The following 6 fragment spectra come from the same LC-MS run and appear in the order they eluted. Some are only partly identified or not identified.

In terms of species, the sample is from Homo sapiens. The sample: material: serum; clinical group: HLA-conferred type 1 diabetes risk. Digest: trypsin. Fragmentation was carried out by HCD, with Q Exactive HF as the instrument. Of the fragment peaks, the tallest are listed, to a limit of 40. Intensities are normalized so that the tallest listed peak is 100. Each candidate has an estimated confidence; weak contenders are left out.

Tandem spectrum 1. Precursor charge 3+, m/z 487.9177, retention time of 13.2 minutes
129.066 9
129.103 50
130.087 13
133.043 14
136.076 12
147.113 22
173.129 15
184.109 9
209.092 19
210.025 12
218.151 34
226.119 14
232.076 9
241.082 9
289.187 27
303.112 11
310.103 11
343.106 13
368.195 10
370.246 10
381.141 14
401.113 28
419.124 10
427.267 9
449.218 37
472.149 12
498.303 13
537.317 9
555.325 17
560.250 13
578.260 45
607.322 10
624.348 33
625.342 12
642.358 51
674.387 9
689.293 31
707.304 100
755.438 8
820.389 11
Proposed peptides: {"KQLGAGSIEEC[Carbamidomethyl]AAK": "firm"}
Backbone bonds with an ion: 11 of 13; From protein: Plasminogen (PLG, P00747)
Peak assignments:
129.066 9 int GA
129.103 50 y_1-H2O
130.087 13 y_1-NH3
133.043 14 immonium C(cam)
136.076 12 n/a
147.113 22 y_1
173.129 15 n/a
184.109 9 n/a
209.092 19 n/a
210.025 12 n/a
218.151 34 y_2
226.119 14 n/a
232.076 9 int C[Carbamidomethyl]A
241.082 9 n/a
289.187 27 y_3
303.112 11 int C[Carbamidomethyl]AA
310.103 11 n/a
343.106 13 n/a
368.195 10 n/a
370.246 10 b_3
381.141 14 n/a
401.113 28 int EEC[Carbamidomethyl]-H2O
419.124 10 int EEC[Carbamidomethyl]
427.267 9 b_4
449.218 37 y_4
472.149 12 n/a
498.303 13 b_5
537.317 9 b_6-H2O
555.325 17 b_6
560.250 13 y_5-H2O
578.260 45 y_5
607.322 10 n/a
624.348 33 b_7-H2O
625.342 12 n/a
642.358 51 b_7
674.387 9 n/a
689.293 31 y_6-H2O
707.304 100 y_6
755.438 8 b_8
820.389 11 y_7

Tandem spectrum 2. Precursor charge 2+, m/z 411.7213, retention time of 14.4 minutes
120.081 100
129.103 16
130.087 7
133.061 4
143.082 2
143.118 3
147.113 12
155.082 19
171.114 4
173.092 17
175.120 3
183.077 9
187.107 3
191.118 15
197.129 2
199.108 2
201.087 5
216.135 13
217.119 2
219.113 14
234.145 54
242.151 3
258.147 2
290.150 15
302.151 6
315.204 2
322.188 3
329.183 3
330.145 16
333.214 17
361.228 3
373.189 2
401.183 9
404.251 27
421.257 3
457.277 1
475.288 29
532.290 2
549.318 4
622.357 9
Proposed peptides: {"EAFAAVSK": "firm"}
Backbone bonds with an ion: 6 of 7; From protein: Carboxypeptidase B2 (CPB2, Q96IY4)
Peak assignments:
120.081 100 immonium F
129.103 16 y_1-H2O
130.087 7 y_1-NH3
133.061 4 n/a
143.082 2 int AA
143.118 3 int AV-CO
147.113 12 y_1
155.082 19 n/a
171.114 4 int AV
173.092 17 a_2
175.120 3 n/a
183.077 9 b_2-H2O
187.107 3 int VS
191.118 15 int AF-CO
197.129 2 n/a
199.108 2 n/a
201.087 5 b_2
216.135 13 y_2-H2O
217.119 2 y_2-NH3
219.113 14 int AF
234.145 54 y_2
242.151 3 int AAV
258.147 2 int AVS
290.150 15 int AFA
302.151 6 n/a
315.204 2 y_3-H2O
322.188 3 n/a
329.183 3 int AAVS
330.145 16 b_3-H2O
333.214 17 y_3
361.228 3 n/a
373.189 2 n/a
401.183 9 b_4-H2O
404.251 27 y_4
421.257 3 n/a
457.277 1 y_5-H2O
475.288 29 y_5
532.290 2 n/a
549.318 4 n/a
622.357 9 y_6

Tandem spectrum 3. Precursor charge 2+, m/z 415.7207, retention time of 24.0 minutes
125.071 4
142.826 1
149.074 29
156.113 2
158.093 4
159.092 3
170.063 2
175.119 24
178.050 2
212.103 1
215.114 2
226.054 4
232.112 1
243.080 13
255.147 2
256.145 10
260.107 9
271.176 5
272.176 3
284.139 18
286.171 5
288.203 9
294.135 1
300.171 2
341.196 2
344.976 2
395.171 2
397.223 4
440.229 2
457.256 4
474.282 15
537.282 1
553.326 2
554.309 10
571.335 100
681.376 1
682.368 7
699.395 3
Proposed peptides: {"MAGPLWR": "fair", "MAGPWLR": "speculative"}
Two adjacent residues could be the other way round.
Peak assignments, assuming the first:
125.071 4 n/a
142.826 1 n/a
149.074 29 n/a
156.113 2 n/a
158.093 4 y_1-NH3
159.092 3 immonium W
170.063 2 n/a
175.119 24 y_1
178.050 2 n/a
212.103 1 n/a
215.114 2 n/a
226.054 4 n/a
232.112 1 a_3
243.080 13 n/a
255.147 2 n/a
256.145 10 n/a
260.107 9 b_3
271.176 5 n/a
272.176 3 int LW-CO
284.139 18 n/a
286.171 5 y_4(2+)
288.203 9 n/a
294.135 1 n/a
300.171 2 int LW
341.196 2 n/a
344.976 2 n/a
395.171 2 n/a
397.223 4 int PLW
440.229 2 n/a
457.256 4 y_3-NH3
474.282 15 y_3
537.282 1 n/a
553.326 2 y_4-H2O
554.309 10 y_4-NH3
571.335 100 y_4
681.376 1 n/a
682.368 7 y_6-NH3
699.395 3 y_6

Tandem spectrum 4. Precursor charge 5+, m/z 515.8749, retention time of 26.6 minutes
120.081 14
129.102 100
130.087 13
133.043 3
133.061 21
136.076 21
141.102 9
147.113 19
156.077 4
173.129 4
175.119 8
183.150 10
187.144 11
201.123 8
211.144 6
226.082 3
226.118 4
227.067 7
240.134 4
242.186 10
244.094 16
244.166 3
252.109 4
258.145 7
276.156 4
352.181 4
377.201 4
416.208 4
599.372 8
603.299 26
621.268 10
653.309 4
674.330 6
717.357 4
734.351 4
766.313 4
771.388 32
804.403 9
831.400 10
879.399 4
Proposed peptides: {"DQLTC[Carbamidomethyl]NKFDLKVTIKPAPETEK": "good"}
Backbone bonds with an ion: 7 of 21; From protein: Complement C3 (C3, P01024)
Peak assignments:
120.081 14 immonium F
129.102 100 y_1-H2O
130.087 13 y_1-NH3
133.043 3 immonium C(cam)
133.061 21 n/a
136.076 21 n/a
141.102 9 n/a
147.113 19 y_1
156.077 4 n/a
173.129 4 n/a
175.119 8 n/a
183.150 10 n/a
187.144 11 n/a
201.123 8 n/a
211.144 6 n/a
226.082 3 b_2-H2O
226.118 4 n/a
227.067 7 b_2-NH3
240.134 4 n/a
242.186 10 n/a
244.094 16 b_2
244.166 3 n/a
252.109 4 n/a
258.145 7 y_2-H2O
276.156 4 y_2
352.181 4 n/a
377.201 4 y_3
416.208 4 n/a
599.372 8 n/a
603.299 26 y_5
621.268 10 n/a
653.309 4 n/a
674.330 6 y_6
717.357 4 n/a
734.351 4 n/a
766.313 4 n/a
771.388 32 y_7
804.403 9 n/a
831.400 10 n/a
879.399 4 n/a

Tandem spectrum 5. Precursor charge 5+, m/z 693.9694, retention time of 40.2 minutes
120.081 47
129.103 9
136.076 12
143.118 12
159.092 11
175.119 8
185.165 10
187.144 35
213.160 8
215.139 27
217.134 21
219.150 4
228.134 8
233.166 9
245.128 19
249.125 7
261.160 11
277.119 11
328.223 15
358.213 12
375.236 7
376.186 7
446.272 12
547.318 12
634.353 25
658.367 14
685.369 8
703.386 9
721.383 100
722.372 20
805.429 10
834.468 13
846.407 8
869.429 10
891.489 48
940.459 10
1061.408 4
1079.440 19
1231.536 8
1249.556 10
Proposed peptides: {"TLLVFEVQQPFLFVLWDQQHKFPVFM[Oxidation]GR": "tentative"}
Peak assignments:
120.081 47 immonium F
129.103 9 n/a
136.076 12 n/a
143.118 12 n/a
159.092 11 immonium W
175.119 8 y_1
185.165 10 n/a
187.144 35 a_2
213.160 8 n/a
215.139 27 b_2
217.134 21 n/a
219.150 4 n/a
228.134 8 n/a
233.166 9 n/a
245.128 19 n/a
249.125 7 n/a
261.160 11 n/a
277.119 11 n/a
328.223 15 b_3
358.213 12 int PFL
375.236 7 n/a
376.186 7 int VFE
446.272 12 n/a
547.318 12 n/a
634.353 25 n/a
658.367 14 y_6-CH4SO
685.369 8 n/a
703.386 9 n/a
721.383 100 n/a
722.372 20 y_6
805.429 10 n/a
834.468 13 n/a
846.407 8 y_13(2+)
869.429 10 y_7
891.489 48 n/a
940.459 10 n/a
1061.408 4 n/a
1079.440 19 n/a
1231.536 8 n/a
1249.556 10 n/a

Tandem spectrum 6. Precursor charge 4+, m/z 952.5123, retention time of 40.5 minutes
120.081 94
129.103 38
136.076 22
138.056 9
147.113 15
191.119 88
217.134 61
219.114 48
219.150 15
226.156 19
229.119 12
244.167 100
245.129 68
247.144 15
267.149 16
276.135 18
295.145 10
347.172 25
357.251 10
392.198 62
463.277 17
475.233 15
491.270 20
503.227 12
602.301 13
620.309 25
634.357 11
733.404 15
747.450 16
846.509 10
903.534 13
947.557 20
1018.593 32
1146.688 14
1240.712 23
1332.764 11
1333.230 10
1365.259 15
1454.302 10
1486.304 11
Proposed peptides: {"AFQPFFVELTM[Oxidation]PYSVIRGEAFTLKATVLNYLPK": "good"}
Backbone bonds with an ion: 12 of 32; From protein: Alpha-2-macroglobulin (A2M, P01023)
Peak assignments:
120.081 94 immonium F
129.103 38 y_1-H2O
136.076 22 immonium Y
138.056 9 n/a
147.113 15 y_1
191.119 88 a_2
217.134 61 int PF-CO
219.114 48 b_2
219.150 15 int FV-CO
226.156 19 y_2-H2O
229.119 12 int VE
244.167 100 y_2
245.129 68 int PF
247.144 15 int FV
267.149 16 int FF-CO
276.135 18 int FQ
295.145 10 int FF
347.172 25 b_3
357.251 10 y_3
392.198 62 int PFF
463.277 17 n/a
475.233 15 n/a
491.270 20 int PFFV
503.227 12 n/a
602.301 13 n/a
620.309 25 int PFFVE
634.357 11 y_5
733.404 15 n/a
747.450 16 y_6
846.509 10 y_7
903.534 13 n/a
947.557 20 y_8
1018.593 32 y_9
1146.688 14 y_10
1240.712 23 y_22(2+)
1332.764 11 n/a
1333.230 10 n/a
1365.259 15 n/a
1454.302 10 n/a
1486.304 11 n/a